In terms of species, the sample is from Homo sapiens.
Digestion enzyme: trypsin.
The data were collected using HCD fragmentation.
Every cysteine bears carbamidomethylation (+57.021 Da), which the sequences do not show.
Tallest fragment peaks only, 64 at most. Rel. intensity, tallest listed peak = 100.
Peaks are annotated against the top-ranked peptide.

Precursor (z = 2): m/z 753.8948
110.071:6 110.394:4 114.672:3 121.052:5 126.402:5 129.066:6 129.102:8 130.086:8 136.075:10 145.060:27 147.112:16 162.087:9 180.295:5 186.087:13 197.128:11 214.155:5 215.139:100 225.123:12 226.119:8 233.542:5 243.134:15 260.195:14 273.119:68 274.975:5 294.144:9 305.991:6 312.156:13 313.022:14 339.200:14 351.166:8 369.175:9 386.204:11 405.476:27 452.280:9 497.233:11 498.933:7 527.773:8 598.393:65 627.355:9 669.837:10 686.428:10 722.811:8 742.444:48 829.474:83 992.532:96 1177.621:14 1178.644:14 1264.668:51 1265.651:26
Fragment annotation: 129.102 -> y1-18 | 130.086 -> y1-17 | 136.075 -> Imm-Y | 145.060 -> internal SG | 147.112 -> y1 | 186.087 -> internal GQ | 215.139 -> a2 | 225.123 -> b2-18 | 226.119 -> internal PQ | 243.134 -> b2 | 260.195 -> y2 | 273.119 -> internal SGQ | 312.156 -> b3-18 | 339.200 -> internal PQL | 369.175 -> b4-18 | 386.204 -> internal ISGQ | 497.233 -> b5-18 | 598.393 -> y5 | 742.444 -> y7 | 829.474 -> y8 | 992.532 -> y9 | 1177.621 -> y11 | 1264.668 -> y12
Top candidate: Q[Deamidated]ISGQYSGSPQLLK (prob. 98%)
Mods: deamidation on Q1
Monoisotopic mass: 1505.7726 Da
Explained intensity: 75%
Source protein: Dedicator of cytokinesis protein 7 (DOCK7, Q96N67)
Protein positions: 22-35
Observed mass: 1505.775 Da